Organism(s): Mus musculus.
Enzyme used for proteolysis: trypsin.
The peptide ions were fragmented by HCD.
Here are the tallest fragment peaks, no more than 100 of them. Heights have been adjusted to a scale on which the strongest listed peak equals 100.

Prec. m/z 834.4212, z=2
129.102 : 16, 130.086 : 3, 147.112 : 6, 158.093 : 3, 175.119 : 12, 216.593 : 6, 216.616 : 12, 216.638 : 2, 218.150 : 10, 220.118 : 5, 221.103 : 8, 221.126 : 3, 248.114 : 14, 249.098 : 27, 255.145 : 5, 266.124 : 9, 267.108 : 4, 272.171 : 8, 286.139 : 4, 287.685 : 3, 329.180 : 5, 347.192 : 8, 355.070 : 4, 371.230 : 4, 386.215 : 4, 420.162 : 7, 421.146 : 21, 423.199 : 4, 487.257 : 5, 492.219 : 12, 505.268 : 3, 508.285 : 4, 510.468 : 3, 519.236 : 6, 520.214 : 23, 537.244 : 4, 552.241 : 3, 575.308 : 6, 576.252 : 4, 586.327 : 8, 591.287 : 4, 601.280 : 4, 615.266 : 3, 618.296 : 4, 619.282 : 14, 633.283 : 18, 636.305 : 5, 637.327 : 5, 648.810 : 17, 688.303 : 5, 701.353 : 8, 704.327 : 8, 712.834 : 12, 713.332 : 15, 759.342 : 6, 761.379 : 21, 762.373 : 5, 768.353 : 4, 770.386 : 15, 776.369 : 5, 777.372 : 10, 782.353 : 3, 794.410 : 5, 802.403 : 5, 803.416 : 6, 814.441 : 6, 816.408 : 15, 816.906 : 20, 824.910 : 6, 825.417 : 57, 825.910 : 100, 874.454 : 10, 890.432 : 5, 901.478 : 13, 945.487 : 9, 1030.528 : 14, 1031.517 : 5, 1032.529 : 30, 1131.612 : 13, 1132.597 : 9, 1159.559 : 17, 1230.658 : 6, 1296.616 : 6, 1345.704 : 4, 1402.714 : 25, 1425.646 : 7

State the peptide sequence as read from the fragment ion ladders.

Precursor neutral mass is 1666.828 Da (m/z 834.4212, charge state 2+).

y ladder from the C-terminus, baseline water + proton = 19.018:
y1 147.112: +128.094 = K
y2 218.150: +71.038 = A
y3 347.192: +129.042 = E
y5 519.236: +172.044 = a gap that fits D + G (order open)
y6 576.252: +57.016 = G
y7 633.283: +57.031 = G
y8 761.379: +128.096 = K
y9 874.454: +113.075 = L/I
y10 945.487: +71.033 = A
y11 1032.529: +87.042 = S
y12 1131.612: +99.083 = V
y14 1345.704: +214.092 = a gap that fits D + V (order open)
y15 1402.714: +57.010 = G
The gap from the last y ion to the whole peptide (MH+) is 265.12, which corresponds to a gap that fits H + Q (order open)

From a start of one proton (1.007), the b ions read from the N-terminal end:
b2 266.124: +265.117 = a gap that fits H + Q (order open)
b? 537.244: +271.120 = a gap that fits D + R (order open)
b? 636.305: +99.061 = V

Sequence with mass gaps: [265.117]G[214.092]VSALKGG[172.044]EAK. L is written for L/I.

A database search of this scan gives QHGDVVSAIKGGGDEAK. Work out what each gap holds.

Gap 265.117 -> QH (265.117)
Gap 214.092 -> DV (214.095)
Gap 172.044 -> GD (172.048)
Whole peptide: calculated 1666.827 Da, measured 1666.828.

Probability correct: 0.99
Peak labels: 129.102 = y1-H2O, 130.086 = y1-NH3, 147.112 = y1, 218.150 = y2, 248.114 = b2-H2O, 249.098 = b2-NH3, 266.124 = b2, 329.180 = y3-H2O, 347.192 = y3, 371.230 = int. VSAI, 420.162 = b4-H2O, 421.146 = b4-NH3, 519.236 = y5, 520.214 = b5-NH3, 537.244 = b5, 575.308 = b12^2, 576.252 = y6, 615.266 = y7-H2O, 618.296 = b6-H2O, 619.282 = b6-NH3, 633.283 = y7, 636.305 = b6, 761.379 = y8, 770.386 = y16^2, 776.369 = b8-H2O, 825.417 = p-H2O^2, 825.910 = p-NH3^2, 874.454 = y9, 890.432 = b9-NH3, 945.487 = y10, 1032.529 = y11, 1131.612 = y12, 1132.597 = b12-NH3, 1230.658 = y13, 1345.704 = y14, 1402.714 = y15